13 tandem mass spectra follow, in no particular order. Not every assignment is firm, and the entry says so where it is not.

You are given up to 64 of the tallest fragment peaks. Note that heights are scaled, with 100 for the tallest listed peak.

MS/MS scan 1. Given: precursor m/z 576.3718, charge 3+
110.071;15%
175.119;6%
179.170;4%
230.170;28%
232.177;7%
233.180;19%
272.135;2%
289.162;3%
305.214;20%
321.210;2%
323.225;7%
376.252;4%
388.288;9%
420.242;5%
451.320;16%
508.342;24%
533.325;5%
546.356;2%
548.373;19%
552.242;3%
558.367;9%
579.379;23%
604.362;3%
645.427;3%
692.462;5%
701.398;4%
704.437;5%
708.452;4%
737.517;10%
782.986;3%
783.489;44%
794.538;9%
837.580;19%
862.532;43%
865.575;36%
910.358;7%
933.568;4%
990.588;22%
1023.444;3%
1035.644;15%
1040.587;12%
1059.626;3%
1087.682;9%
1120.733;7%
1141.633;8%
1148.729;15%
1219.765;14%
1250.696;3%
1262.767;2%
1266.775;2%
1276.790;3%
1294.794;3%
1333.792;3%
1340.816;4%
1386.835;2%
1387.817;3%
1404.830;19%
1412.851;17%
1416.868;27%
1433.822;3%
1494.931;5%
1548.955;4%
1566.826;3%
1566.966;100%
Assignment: [TMTpro]-K[TMTpro]GAP[Oxidation]GLAGK[TMTpro], probability 0.75
Measured neutral mass: 1726.094 Da
Interpreted peaks:
intact tag	305.214
y1	451.320
y2	508.342
y3	579.379
y4	692.462
b1	737.517
b2	794.538
a3	837.580
y6	862.532
b3	865.575
y7	933.568
y8	990.588
b5	1035.644
a6	1120.733
b6	1148.729
b7	1219.765
b8	1276.790

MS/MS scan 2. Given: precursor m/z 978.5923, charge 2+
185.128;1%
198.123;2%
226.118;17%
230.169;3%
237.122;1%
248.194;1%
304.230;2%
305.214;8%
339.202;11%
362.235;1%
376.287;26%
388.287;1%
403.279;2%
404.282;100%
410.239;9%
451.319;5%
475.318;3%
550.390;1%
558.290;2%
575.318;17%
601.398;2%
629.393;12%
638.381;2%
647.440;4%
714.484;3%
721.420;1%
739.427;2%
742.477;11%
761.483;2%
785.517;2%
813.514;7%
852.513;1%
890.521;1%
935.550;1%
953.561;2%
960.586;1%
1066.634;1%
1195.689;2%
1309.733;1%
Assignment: [TMTpro]-GIYTLTLENPVK[TMTpro], probability 0.90
PTMs: a TMTpro tag on the N-terminus and a TMTpro tag on K12
Molecular formula: C78[13C]14H152N16[15N]4O25
Intensity explained: 15%
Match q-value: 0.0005
Protein match: Titin (Ttn, A2ASS6)
Measured neutral mass: 1955.170 Da
Order taken from the database: none
Interpreted peaks:
intact tag	305.214
b1	362.235
y1	451.319
b2	475.318
y2	550.390
b3	638.381
y3	647.440
b4-H2O	721.420
b4	739.427
y4	761.483
b5	852.513
y5	890.521
b6-H2O	935.550
b6	953.561
b7	1066.634
b8	1195.689
b9	1309.733

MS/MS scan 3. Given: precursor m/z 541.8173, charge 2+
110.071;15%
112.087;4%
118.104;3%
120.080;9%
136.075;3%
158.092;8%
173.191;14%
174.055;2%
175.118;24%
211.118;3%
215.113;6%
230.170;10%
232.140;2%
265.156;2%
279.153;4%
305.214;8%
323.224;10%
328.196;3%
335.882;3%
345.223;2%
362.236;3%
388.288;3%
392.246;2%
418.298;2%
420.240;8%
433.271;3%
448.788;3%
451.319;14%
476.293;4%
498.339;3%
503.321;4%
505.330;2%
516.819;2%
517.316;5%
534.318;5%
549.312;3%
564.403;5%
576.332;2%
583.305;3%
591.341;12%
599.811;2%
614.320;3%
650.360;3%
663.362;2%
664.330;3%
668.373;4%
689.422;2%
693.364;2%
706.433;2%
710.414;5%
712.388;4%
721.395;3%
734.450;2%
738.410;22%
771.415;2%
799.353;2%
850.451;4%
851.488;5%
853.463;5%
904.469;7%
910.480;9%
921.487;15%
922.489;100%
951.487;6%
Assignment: [TMTpro]-GATGFLGR, probability 0.99
PTMs: a TMTpro tag on the N-terminus
Molecular formula: C42[13C]7H80N12[15N]2O13
Intensity explained: 30%
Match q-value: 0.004
Protein match: NADH dehydrogenase [ubiquinone] 1 alpha subcomplex subunit 9, mitochondrial (Ndufa9, Q9DC69)
Measured neutral mass: 1081.620 Da
Order taken from the database: none
Interpreted peaks:
immonium R-NH3	112.087
immonium F	120.080
y1-NH3	158.092
y1	175.118
y2-NH3	215.113
y2	232.140
intact tag	305.214
y3-NH3	328.196
y3	345.223
b1	362.236
b2	433.271
b3	534.318
y5	549.312
b4	591.341
y6	650.360
a5	710.414
y7	721.395
b5	738.410
b6	851.488

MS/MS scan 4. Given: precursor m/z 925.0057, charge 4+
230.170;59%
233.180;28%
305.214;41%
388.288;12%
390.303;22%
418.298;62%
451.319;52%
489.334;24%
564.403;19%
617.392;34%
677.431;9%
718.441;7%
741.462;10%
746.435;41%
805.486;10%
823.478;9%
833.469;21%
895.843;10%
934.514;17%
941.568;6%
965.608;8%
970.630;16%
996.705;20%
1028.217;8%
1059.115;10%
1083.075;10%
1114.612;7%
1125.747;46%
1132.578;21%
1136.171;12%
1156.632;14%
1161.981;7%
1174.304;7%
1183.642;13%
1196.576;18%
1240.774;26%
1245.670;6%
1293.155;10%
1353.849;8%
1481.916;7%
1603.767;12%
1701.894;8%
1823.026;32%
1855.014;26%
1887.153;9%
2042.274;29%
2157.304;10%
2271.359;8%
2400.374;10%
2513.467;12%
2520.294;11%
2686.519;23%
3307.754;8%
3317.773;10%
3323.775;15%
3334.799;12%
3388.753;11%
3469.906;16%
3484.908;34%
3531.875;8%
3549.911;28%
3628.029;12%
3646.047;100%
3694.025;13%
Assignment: [TMTpro]-LAQESTM[Oxidation]DVENDK[TMTpro]QQLDEK[TMTpro]LK[TMTpro] as its M+2 isotope, probability 0.70; else [TMTpro]-LAQESTM[Oxidation]DVEN[Deamidated]DK[TMTpro]QQLDEK[TMTpro]LK[TMTpro] as its M+1 isotope, probability 0.15
A deamidated peptide is hard to tell from a heavier isotope of the unmodified one.
Protein match: Myosin-1 (Myh1, Q5SX40)
Measured neutral mass: 3695.994 Da (M+2 peak)
Interpreted peaks for the leading candidate:
intact tag	305.214
a1	390.303
b1	418.298
y1	451.319
b2	489.334
y2	564.403
b3	617.392
y6²⁺	677.431
a4	718.441
y7²⁺	741.462
b4	746.435
y8²⁺	805.486
b5	833.469
b6	934.514
y3	996.705
y4	1125.747
b8-CH4SO	1132.578
y11²⁺	1136.171
b8	1196.576
y5	1240.774
y6	1353.849
y7	1481.916
y9	2042.274
y10	2157.304
y11	2271.359
y12	2400.374

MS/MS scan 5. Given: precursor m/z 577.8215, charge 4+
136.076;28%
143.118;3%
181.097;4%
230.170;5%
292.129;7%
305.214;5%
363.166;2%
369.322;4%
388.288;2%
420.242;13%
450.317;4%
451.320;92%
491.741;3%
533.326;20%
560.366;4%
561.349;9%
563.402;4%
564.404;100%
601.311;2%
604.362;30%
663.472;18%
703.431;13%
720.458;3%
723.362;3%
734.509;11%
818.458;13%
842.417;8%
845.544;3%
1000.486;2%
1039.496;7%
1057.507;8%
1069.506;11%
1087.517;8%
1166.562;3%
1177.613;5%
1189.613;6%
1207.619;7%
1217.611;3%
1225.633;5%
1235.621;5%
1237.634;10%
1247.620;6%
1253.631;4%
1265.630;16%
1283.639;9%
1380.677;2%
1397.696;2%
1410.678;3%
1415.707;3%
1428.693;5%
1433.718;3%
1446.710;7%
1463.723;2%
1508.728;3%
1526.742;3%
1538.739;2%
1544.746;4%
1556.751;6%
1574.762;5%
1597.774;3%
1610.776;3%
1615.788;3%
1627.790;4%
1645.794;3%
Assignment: [TMTpro]-DLAVDSASPVYQAVIK[TMTpro] with an aluminium ion in place of three protons (+23.958 Da); the site is not settled, probability 0.90
Protein match: LIM domain-binding protein 3 (Ldb3, Q9JKS4)
Measured neutral mass: 2307.257 Da
Interpreted peaks:
immonium Y	136.076
YQ internal	292.129
intact tag	305.214
YQA internal	363.166
b1	420.242
y1	451.320
b2	533.326
y2	564.404
b3	604.362
y3	663.472
b4	703.431
y4	734.509
b5	842.417
y5-NH3	845.544
b7	1000.486
b8-H2O	1069.506
b8	1087.517
b9-H2O	1166.562
b10-H2O	1265.630
b10	1283.639
b11-H2O	1428.693
b11	1446.710
b12-H2O	1556.751
b12	1574.762
b13-H2O	1627.790
b13	1645.794

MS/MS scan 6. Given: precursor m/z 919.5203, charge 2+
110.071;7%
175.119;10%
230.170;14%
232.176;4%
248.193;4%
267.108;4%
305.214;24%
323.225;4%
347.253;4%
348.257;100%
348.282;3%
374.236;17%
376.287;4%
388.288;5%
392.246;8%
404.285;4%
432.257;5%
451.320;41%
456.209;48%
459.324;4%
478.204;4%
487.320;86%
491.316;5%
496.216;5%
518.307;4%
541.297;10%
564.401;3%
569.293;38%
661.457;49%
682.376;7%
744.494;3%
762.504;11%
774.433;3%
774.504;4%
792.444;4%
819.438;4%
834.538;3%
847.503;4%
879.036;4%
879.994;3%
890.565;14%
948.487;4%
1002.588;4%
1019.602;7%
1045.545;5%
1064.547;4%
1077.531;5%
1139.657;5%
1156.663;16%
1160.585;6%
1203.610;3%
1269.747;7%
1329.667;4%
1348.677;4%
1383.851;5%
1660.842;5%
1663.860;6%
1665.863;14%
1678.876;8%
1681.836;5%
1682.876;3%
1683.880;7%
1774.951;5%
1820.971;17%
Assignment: [+304.2071]-C[+47.9847]LIHEGATPIK[+304.2071], probability 0.40
Measured neutral mass: 1837.026 Da
Interpreted peaks:
immonium H	110.071
intact tag	305.214
y1	451.320
b1	456.209
a2	541.297
y2	564.401
b2	569.293
y3	661.457
b3	682.376
y4-H2O	744.494
y4	762.504
b4	819.438
y6	890.565
y7-NH3	1002.588
y7	1019.602
y8	1156.663
y9	1269.747

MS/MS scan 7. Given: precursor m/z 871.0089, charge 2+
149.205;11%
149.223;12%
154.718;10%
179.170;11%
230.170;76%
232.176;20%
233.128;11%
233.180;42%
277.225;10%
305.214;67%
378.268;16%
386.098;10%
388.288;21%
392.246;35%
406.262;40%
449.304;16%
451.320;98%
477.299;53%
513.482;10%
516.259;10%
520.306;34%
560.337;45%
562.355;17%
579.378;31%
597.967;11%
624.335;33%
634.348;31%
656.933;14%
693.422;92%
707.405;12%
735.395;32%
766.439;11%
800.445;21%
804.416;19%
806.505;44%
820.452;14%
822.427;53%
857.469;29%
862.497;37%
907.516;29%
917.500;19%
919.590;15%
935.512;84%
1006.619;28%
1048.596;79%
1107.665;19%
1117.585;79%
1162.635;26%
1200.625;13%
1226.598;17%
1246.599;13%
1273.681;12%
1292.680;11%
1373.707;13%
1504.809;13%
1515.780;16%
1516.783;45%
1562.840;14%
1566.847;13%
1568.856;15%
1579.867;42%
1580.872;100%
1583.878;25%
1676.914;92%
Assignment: [TMTpro]-SQNTSLINQK[TMTpro], probability 0.99
PTMs: a TMTpro tag on the N-terminus and a TMTpro tag on K10
Molecular formula: C62[13C]14H131N17[15N]4O24
Intensity explained: 46%
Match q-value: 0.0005
Measured neutral mass: 1740.003 Da
Order taken from the database: none
Interpreted peaks:
intact tag	305.214
b1	392.246
y1	451.320
b2	520.306
y2-NH3	562.355
y2	579.378
b3	634.348
y3	693.422
a4	707.405
b4	735.395
b5-H2O	804.416
y4	806.505
b5	822.427
parent-NH3²⁺	862.497
a6	907.516
b6-H2O	917.500
y5	919.590
b6	935.512
y6	1006.619
b7	1048.596
y7	1107.665
b8	1162.635
b9-NH3	1273.681

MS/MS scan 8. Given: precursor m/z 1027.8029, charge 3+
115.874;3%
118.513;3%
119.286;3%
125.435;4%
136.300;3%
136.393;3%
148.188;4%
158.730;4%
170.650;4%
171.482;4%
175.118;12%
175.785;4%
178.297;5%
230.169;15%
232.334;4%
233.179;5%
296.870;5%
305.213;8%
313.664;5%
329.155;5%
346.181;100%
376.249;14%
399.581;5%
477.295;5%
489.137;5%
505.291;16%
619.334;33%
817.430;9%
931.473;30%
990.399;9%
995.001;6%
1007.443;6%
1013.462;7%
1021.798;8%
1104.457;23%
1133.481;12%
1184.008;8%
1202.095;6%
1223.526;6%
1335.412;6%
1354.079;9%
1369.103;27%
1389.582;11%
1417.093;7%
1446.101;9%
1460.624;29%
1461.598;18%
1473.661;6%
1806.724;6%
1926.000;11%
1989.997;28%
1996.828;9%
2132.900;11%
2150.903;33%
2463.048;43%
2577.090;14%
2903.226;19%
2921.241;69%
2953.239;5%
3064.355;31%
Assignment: [TMTpro]-AENPTNPGPGGSGYW[Dioxidation]RPGNSGSGSDGNR, probability 0.35
Measured neutral mass: 3080.387 Da
Interpreted peaks:
y1	175.118
intact tag	305.213
y3-NH3	329.155
y3	346.181
b1	376.249
a2	477.295
b2	505.291
b3	619.334
b5	817.430
b6	931.473
parent-H2O³⁺	1021.798
y12	1104.457
y14-H2O	1460.624
y14-NH3	1461.598
y20	1996.828
y22-H2O	2132.900
y22	2150.903
y25	2463.048
y26	2577.090

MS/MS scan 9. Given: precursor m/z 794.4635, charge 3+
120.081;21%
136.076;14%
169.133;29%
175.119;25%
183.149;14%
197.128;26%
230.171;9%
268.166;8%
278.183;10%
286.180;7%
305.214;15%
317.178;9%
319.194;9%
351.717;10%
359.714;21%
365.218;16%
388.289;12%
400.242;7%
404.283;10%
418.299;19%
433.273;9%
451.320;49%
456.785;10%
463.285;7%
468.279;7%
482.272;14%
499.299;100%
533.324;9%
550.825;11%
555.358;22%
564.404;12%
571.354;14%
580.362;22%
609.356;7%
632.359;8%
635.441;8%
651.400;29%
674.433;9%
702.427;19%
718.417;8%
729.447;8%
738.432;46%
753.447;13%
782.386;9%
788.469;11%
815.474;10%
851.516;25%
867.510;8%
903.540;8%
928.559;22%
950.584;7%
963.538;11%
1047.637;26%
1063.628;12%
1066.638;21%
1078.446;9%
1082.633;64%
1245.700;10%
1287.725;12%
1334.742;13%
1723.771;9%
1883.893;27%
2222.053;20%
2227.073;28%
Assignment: [TMTpro]-IHFP[Oxidation]LATYAPVISAEK[TMTpro], probability 0.55; else [TMTpro]-IH[Oxidation]FPLATYAPVISAEK[TMTpro], probability 0.10
Positional isomers that this scan does not fully resolve.
Measured neutral mass: 2380.369 Da
Interpreted peaks for the leading candidate:
immonium F	120.081
immonium Y	136.076
PV-CO internal	169.133
PV internal	197.128
APV internal	268.166
b2²⁺	278.183
intact tag	305.214
b3²⁺	351.717
b1	418.299
y1	451.320
PVISA internal	468.279
b7²⁺	550.825
b2	555.358
y2	580.362
b8²⁺	632.359
y3	651.400
a3	674.433
b3	702.427
y11-H2O²⁺	718.417
y4	738.432
b4	815.474
y5	851.516
b5	928.559
y6	950.584
y7	1047.637
b7-H2O	1082.633
b8-H2O	1245.700
b9	1334.742

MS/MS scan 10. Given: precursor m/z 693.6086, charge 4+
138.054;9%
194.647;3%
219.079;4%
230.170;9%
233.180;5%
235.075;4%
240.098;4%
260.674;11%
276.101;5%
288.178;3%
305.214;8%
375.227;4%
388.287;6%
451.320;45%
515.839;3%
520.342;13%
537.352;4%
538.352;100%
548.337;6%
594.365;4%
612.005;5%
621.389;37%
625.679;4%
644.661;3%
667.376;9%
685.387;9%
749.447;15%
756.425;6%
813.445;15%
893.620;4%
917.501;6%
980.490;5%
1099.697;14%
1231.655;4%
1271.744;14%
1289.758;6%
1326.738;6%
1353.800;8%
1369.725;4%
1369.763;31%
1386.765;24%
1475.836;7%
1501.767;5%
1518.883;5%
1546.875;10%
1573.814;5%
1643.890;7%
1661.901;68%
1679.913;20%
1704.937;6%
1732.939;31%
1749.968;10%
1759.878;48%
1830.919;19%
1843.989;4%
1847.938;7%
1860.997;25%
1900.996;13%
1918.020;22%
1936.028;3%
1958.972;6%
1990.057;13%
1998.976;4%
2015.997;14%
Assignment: [TMTpro]-K[TMTpro]RHS[Phospho]GDFGADAQGAM[Oxidation]SK[TMTpro], probability 0.98
PTMs: a TMTpro tag on the N-terminus, a TMTpro tag on K1, phosphorylation on S4, oxidation on M15 and a TMTpro tag on K17
Molecular formula: C96[13C]21H191N28[15N]6O38PS
Intensity explained: 70%
Protein match: Myoglobin (Mb, P04247)
Measured neutral mass: 2770.405 Da
Order taken from the database: K1-R2, S4-D6, F7-G8, A9-D10
Interpreted peaks:
AM[Oxidation] internal	219.079
M[Oxidation]S internal	235.075
y2-H2O²⁺	260.674
GAM[Oxidation] internal	276.101
intact tag	305.214
y1	451.320
b3²⁺	515.839
y2-H2O	520.342
y2	538.352
y3-CH4SO	621.389
y3-H2O	667.376
y3	685.387
y5-CH4SO	749.447
y4	756.425
y5	813.445
b2	893.620
b4-H3PO4	1099.697
b6-H3PO4	1271.744
b6	1369.725
b8-H3PO4	1475.836
b9-H3PO4	1546.875
b8	1573.814
b10-H3PO4	1661.901
b11-H3PO4	1732.939
b10	1759.878
b11	1830.919
b12-H3PO4	1860.997
b13-H3PO4	1918.020
b12	1958.972
b13-NH3	1998.976
b13	2015.997

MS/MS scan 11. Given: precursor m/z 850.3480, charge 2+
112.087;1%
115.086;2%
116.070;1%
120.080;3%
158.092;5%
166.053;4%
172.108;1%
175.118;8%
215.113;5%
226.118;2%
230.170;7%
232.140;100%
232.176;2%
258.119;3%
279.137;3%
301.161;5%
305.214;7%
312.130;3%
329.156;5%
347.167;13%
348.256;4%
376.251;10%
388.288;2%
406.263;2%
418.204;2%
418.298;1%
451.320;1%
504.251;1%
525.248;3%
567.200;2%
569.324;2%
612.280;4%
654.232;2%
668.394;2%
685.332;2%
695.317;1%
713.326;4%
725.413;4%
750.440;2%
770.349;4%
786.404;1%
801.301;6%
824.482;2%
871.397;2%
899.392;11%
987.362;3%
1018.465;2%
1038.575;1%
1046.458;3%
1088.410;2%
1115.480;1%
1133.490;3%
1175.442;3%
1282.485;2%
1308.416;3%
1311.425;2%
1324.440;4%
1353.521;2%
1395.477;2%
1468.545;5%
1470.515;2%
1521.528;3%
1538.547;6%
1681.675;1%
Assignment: [+304.2071]-AC[+45.9877]STGEFSC[+45.9877]AN[+0.9840]GR, probability 0.90
Protein match: Low-density lipoprotein receptor-related protein 2 (Lrp2, A2ARV4)
Measured neutral mass: 1698.681 Da
Interpreted peaks:
immonium R-NH3	112.087
immonium F	120.080
y1-NH3	158.092
y1	175.118
y2-NH3	215.113
y2	232.140
intact tag	305.214
y3-H2O	329.156
y3	347.167
a1	348.256
b1	376.251
y4	418.204
b2	525.248
y5	567.200
b3	612.280
y6	654.232
a4	685.332
b4-H2O	695.317
b4	713.326
b5	770.349
y7	801.301
a6	871.397
b6	899.392
y9	987.362
a7	1018.465
b7	1046.458
y10	1088.410
b8-H2O	1115.480
b8	1133.490
y11	1175.442
b9	1282.485
y12	1324.440
b10	1353.521
b11	1468.545

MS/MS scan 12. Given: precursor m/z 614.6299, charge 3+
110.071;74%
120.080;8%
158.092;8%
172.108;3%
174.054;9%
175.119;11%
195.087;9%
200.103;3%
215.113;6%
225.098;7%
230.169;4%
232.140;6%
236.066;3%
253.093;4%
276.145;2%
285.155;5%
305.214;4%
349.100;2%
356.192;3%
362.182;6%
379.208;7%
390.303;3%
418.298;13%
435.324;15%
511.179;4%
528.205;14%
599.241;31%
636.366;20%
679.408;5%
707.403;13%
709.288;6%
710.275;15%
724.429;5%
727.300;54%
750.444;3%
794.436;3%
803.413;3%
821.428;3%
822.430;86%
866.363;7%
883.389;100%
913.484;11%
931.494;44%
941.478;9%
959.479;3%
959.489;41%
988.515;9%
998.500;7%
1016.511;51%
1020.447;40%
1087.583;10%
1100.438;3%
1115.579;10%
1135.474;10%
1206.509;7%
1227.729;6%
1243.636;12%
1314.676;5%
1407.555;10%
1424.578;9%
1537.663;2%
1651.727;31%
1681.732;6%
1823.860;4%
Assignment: [+304.2071]-LW[+31.9898]ADHGVQAC[+45.9877]FGR, probability 0.40
Measured neutral mass: 1840.868 Da
Interpreted peaks:
immonium H	110.071
immonium F	120.080
y1-NH3	158.092
QA-CO internal	172.108
y1	175.119
HG internal	195.087
QA internal	200.103
y2-NH3	215.113
DH-CO internal	225.098
y2	232.140
DH internal	253.093
GVQ internal	285.155
intact tag	305.214
QAC[+45.9877] internal	349.100
GVQA internal	356.192
y3-NH3	362.182
y3	379.208
a1	390.303
b1	418.298
y4-NH3	511.179
y4	528.205
y5	599.241
b2	636.366
a3	679.408
b3	707.403
y6-NH3	710.275
y6	727.300
a4	794.436
b4	822.430
y8-NH3	866.363
y8	883.389
a5	931.494
b5-H2O	941.478
b5	959.489
a6	988.515
b6-H2O	998.500
b6	1016.511
y9	1020.447
a7	1087.583
b7	1115.579
y10	1135.474
y11	1206.509
b8	1243.636
b9	1314.676
y12-NH3	1407.555
y12	1424.578

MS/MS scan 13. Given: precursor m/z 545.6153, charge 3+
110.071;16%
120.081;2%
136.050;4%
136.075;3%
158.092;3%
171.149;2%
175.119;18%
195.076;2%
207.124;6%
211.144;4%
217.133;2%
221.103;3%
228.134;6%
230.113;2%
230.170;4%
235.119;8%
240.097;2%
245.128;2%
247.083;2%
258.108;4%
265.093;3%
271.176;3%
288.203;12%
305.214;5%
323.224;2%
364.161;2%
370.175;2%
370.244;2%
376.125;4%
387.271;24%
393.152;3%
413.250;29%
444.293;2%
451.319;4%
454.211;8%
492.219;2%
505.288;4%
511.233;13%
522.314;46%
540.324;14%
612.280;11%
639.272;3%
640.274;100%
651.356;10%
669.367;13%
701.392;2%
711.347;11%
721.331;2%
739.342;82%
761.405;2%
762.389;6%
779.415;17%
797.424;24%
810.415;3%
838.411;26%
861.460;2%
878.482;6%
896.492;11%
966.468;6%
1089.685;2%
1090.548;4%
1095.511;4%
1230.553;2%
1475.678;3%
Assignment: [+304.2071]-C[+45.9877]GEVVQEH[+15.9949]VIR, probability 0.40
Measured neutral mass: 1633.824 Da
Interpreted peaks:
immonium H	110.071
y1-NH3	158.092
y1	175.119
VQ internal	228.134
QE-CO internal	230.113
QE-H2O internal	240.097
QE internal	258.108
y2-NH3	271.176
y2	288.203
intact tag	305.214
y3-NH3	370.244
y3	387.271
b1	454.211
b2	511.233
y4-H2O	522.314
y4	540.324
a3	612.280
b3	640.274
y5-H2O	651.356
y5	669.367
a4	711.347
b4-H2O	721.331
b4	739.342
y6-H2O	779.415
y6	797.424
a5	810.415
b5	838.411
y7-H2O	878.482
y7	896.492
b6	966.468
b7	1095.511
b8-H2O	1230.553

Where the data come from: The analysed material came from Mus musculus. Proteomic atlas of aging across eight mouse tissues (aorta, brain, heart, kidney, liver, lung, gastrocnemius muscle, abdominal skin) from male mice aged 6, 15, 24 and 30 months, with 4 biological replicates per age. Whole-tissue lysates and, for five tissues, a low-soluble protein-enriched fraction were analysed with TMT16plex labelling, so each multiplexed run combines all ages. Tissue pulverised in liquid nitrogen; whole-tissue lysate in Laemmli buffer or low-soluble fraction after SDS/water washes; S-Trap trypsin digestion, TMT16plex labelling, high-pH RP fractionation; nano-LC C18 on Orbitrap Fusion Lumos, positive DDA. Proteins were proteolysed with trypsin. Acquired on Orbitrap Fusion Lumos.